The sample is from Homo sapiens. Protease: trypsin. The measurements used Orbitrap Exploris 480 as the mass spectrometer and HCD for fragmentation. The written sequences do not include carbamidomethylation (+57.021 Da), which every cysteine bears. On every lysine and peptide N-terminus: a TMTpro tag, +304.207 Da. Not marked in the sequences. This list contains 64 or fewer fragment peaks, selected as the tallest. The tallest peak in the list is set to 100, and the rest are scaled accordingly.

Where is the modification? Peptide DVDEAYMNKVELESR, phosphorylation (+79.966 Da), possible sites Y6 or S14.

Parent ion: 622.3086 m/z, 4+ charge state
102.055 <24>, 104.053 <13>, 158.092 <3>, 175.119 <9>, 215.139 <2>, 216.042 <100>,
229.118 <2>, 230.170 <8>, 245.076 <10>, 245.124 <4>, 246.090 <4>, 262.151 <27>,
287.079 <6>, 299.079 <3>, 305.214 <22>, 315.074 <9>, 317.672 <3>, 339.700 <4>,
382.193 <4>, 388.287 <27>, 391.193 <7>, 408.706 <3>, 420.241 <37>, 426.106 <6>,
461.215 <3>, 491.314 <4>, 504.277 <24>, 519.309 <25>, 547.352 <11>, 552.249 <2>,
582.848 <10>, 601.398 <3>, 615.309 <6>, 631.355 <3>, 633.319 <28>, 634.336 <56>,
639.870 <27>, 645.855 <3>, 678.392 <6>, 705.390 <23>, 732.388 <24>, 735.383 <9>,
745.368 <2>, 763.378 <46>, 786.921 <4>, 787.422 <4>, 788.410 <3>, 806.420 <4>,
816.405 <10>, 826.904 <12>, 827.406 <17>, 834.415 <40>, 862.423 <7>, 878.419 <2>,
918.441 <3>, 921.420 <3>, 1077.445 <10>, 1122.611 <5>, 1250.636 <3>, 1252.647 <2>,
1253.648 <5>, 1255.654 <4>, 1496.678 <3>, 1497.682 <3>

Supporting ion data: y2+ at 262.151, y5+ at 633.319 and y8++ at 639.870. Fit: Y6, not S14. DVDEAY[+79.9663]MNKVELESR, with Y6 as the site.

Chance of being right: 99%
Matched peaks: imm(E) 102.055, imm(M) 104.053, y1-NH3+ 158.092, y1+ 175.119, imm(Y(ph)) 216.042, internal VE 229.118, internal DE 245.076, y2-NH3+ 245.124, internal MN 246.090, y2+ 262.151, internal AY[+79.9663]-CO 287.079, tag ion 305.214, internal AY[+79.9663] 315.074, y3+ 391.193, b1+ 420.241, a2+ 491.314, y4+ 504.277, b2+ 519.309, internal NK 547.352, y7++ 582.848, y5-H2O+ 615.309, y8-NH3++ 631.355, y5+ 633.319, b3+ 634.336, y8++ 639.870, internal MNK 678.392, y9++ 705.390, y6+ 732.388, a4+ 735.383, b4-H2O+ 745.368, b4+ 763.378, a5+ 806.420, b5-H2O+ 816.405, y10++ 826.904, y10++ 13C 827.406, b5+ 834.415, y11++ 862.423, b10-H2O++ 918.441, internal Y[+79.9663]MNK 921.420, b6+ 1077.445